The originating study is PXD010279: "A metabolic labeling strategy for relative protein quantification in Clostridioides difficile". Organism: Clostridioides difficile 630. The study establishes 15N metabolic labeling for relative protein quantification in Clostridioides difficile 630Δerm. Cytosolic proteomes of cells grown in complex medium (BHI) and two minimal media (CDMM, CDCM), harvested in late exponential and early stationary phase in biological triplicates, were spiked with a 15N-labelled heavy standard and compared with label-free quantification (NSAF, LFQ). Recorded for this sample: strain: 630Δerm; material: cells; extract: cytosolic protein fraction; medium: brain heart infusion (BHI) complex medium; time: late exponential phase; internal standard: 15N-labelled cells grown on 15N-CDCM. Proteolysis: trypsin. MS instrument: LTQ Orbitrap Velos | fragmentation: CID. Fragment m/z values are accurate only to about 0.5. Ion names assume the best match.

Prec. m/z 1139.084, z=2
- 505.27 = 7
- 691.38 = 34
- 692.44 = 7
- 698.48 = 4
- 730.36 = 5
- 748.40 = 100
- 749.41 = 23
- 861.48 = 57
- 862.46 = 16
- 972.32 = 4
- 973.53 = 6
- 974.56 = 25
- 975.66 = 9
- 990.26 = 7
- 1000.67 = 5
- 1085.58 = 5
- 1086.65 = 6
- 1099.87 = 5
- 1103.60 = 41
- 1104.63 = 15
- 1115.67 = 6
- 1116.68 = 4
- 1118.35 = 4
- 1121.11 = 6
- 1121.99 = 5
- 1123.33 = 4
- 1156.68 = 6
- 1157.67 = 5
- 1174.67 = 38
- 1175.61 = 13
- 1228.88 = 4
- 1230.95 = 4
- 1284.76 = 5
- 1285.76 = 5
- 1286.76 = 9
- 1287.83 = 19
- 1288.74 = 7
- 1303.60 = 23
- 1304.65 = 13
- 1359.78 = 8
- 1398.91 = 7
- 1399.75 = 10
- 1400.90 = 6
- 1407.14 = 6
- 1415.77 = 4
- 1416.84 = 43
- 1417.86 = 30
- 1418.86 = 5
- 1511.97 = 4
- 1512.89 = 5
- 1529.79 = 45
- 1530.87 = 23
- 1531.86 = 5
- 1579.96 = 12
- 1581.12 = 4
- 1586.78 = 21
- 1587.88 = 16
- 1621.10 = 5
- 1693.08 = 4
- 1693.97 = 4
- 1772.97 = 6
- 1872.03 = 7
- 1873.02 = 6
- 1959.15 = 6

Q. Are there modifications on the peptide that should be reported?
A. The answer is no.

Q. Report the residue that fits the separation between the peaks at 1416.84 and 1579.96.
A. Here the gap is 163.12, a match for tyrosine (Y) with its residue mass of 163.06.

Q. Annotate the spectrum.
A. {"y5": 505.27, "y7 +GE": 691.38, "y8 +G": 748.40, "y10 +II": 974.56, "y12 +AE": 1174.67, "y13 +L": 1287.83, "y14 +E": 1416.84, "y15 +Y": 1579.96, "b6": 698.48, "b11": 1303.60, "b13 +II": 1529.79, "b14 +G": 1586.78, "b16 +GE": 1772.97, "b17 +V": 1872.03, "b18 +S": 1959.15, "y8-H2O": 730.36, "b8-NH3": 973.53, "b11-NH3": 1286.76, "b13-H2O": 1511.97, "b13-NH3": 1512.89, "y9 or b7": 861.48, "y11 or b9": 1103.60, "b12-NH3 or y14-NH3": 1399.75, "y7 13C": 692.44, "y8 13C": 749.41, "y10 13C": 975.66, "y12 13C": 1175.61, "y13 13C": 1288.74, "b11 13C": 1304.65, "y14 13C": 1417.86, "b13 13C": 1530.87, "y15 13C": 1581.12, "b14 13C": 1587.88, "b17 13C": 1873.02}

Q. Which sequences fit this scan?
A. ENLDILYELAEIIGGEVSGSR (0.99)